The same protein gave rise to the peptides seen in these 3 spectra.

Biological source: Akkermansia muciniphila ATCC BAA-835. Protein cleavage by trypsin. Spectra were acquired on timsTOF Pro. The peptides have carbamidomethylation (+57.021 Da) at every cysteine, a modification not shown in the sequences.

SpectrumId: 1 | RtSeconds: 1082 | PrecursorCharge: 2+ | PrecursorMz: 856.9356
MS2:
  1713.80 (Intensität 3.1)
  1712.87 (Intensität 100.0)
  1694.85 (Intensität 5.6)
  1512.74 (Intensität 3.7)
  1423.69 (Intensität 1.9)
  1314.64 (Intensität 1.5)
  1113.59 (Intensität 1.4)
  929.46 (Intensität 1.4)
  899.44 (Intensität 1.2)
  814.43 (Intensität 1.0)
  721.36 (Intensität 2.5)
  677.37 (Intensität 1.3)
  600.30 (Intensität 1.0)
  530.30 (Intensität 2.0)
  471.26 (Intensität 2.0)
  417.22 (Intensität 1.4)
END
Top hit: TVAQAEALDHFLNQR 0.99
Peak labels:
| m/z | ion |
|---|---|
| 1712.87 | prec+ |
| 1512.74 | y13+ |
| 721.36 | y12++ |
| 530.30 | y4+ |
| 471.26 | b5+ |
| 1423.69 | y12-H2O+ |
| 929.46 | y7+ |
| 1113.59 | y9+ |
| 417.22 | y3+ |
| 677.37 | y5+ |
| 899.44 | b9+ |
| 814.43 | y6+ |
| 600.30 | b6+ |

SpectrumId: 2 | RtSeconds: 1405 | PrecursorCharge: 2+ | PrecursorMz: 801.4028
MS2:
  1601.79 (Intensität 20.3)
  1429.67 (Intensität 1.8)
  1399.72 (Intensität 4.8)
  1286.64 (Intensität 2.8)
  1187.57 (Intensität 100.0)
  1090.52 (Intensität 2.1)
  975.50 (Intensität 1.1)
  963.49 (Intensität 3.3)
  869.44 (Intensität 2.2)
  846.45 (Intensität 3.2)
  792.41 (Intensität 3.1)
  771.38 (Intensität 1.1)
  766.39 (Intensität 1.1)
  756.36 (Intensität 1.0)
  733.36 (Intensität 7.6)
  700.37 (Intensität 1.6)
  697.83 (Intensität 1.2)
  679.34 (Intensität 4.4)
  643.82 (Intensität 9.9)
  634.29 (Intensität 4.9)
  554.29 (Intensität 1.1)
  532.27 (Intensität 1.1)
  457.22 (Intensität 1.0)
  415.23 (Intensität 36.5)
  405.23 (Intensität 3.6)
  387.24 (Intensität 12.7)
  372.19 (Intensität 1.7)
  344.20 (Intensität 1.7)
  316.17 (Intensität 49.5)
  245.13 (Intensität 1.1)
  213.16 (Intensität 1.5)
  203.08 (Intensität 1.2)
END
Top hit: AMLVPDEIVNDMVR 0.99
Peak labels:
| m/z | ion |
|---|---|
| 1187.57 | y10+ |
| 316.17 | b3+ |
| 415.23 | b4+ |
| 1601.79 | prec+ |
| 387.24 | a4+ |
| 643.82 | y11++ |
| 733.36 | y6+ |
| 634.29 | y5+ |
| 1399.72 | y12+ |
| 405.23 | y3+ |
| 846.45 | y7+ |
| 1286.64 | y11+ |
| 869.44 | b8+ |
| 1090.52 | y9+ |
| 344.20 | internal MLV |
| 700.37 | y12++ |
| 213.16 | internal LV |
| 203.08 | b2+ |
| 975.50 | y8+ |
| 245.13 | internal ML |
| 756.36 | b7+ |

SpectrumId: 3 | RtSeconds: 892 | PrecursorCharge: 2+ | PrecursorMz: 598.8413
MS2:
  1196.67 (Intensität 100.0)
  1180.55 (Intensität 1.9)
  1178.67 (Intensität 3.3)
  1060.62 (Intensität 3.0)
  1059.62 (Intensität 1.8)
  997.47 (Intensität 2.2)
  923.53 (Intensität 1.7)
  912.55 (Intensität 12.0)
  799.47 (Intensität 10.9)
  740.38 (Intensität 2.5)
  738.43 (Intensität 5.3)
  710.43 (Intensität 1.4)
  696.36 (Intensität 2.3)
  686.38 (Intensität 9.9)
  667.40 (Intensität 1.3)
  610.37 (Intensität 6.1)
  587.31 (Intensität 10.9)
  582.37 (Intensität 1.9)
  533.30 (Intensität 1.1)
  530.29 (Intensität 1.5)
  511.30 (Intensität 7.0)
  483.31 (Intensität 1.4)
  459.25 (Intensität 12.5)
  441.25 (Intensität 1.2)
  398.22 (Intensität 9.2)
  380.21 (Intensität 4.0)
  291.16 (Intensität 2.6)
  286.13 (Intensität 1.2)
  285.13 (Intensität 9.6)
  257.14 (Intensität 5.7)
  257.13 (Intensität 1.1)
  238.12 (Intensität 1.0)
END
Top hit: HFILVGAPASGK 0.99
Peak labels:
| m/z | ion |
|---|---|
| 1196.67 | prec+ |
| 459.25 | y5+ |
| 912.55 | y10+ |
| 587.31 | y7+ |
| 799.47 | y9+ |
| 686.38 | y8+ |
| 285.13 | b2+ |
| 398.22 | b3+ |
| 511.30 | b4+ |
| 610.37 | b5+ |
| 257.14 | a2+ |
| 738.43 | b7+ |
| 380.21 | b3-H2O+ |
| 291.16 | y3+ |
| 582.37 | a5+ |
| 1059.62 | y11+ |
| 530.29 | y6+ |
| 710.43 | a7+ |
| 483.31 | a4+ |
| 667.40 | b6+ |
| 441.25 | y5-H2O+ |

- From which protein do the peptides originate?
  Adenylate kinase (adk, B2UQN1).

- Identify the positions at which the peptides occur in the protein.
  HFILVGAPASGK (6-17), AMLVPDEIVNDMVR (60-73), TVAQAEALDHFLNQR (92-106).

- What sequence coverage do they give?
  The sequence coverage is 41 of 216 residues, equal to 19%.